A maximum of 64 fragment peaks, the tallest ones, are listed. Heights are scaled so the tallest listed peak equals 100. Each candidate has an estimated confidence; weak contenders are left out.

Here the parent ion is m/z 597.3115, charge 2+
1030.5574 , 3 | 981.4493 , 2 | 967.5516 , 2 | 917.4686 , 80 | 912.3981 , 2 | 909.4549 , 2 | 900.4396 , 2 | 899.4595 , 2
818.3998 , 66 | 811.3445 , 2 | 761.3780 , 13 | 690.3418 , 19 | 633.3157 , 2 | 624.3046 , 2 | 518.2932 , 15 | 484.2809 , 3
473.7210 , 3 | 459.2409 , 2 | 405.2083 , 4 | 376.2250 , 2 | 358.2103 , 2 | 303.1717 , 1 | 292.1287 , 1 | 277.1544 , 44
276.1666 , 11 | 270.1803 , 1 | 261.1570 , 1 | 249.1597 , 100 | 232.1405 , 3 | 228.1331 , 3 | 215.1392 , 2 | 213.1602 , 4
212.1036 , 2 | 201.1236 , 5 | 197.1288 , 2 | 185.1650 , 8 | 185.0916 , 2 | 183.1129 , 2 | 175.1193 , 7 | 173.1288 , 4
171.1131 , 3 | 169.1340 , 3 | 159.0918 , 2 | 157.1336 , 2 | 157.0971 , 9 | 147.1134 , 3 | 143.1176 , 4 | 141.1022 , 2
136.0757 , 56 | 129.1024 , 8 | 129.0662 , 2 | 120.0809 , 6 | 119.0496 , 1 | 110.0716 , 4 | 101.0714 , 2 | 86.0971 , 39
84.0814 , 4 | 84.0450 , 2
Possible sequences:
1) YIVGAGDIETR, almost certain, 99%
Modifications: none
Calculated monoisotopic mass: 1192.6088 Da
Error: -0.3 ppm
Intensity explained: 87%
Cleavages seen: 10 of 10
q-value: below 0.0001
Neutral mass: 1192.608 Da
Annotated peaks:
ion	m/z
imm. E-H2O	84.05
imm. L/I	86.10
int(GA-CO)	101.07
int(GA)	129.07
int(VG-CO)	129.10
imm. Y	136.08
int(VG)	157.10
y1	175.12
int(IV-CO)	185.17
int(IV)	213.16
int(VGA)	228.13
a2	249.16
int(IVG)	270.18
y2	276.17
b2	277.15
b3-H2O	358.21
b3	376.23
y3	405.21
y9++	459.24
y4	518.29
y5	633.32
y6	690.34
y7	761.38
y8	818.40
y9-H2O	899.46
b9-H2O	900.44
y9	917.47
y10	1030.56

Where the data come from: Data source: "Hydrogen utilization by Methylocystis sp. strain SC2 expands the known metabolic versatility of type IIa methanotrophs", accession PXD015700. Species of origin: Methylocystis hydrogenophila. Experimental condition: strain: SC2; material: cells. Digest: trypsin. The instrument used was Q Exactive.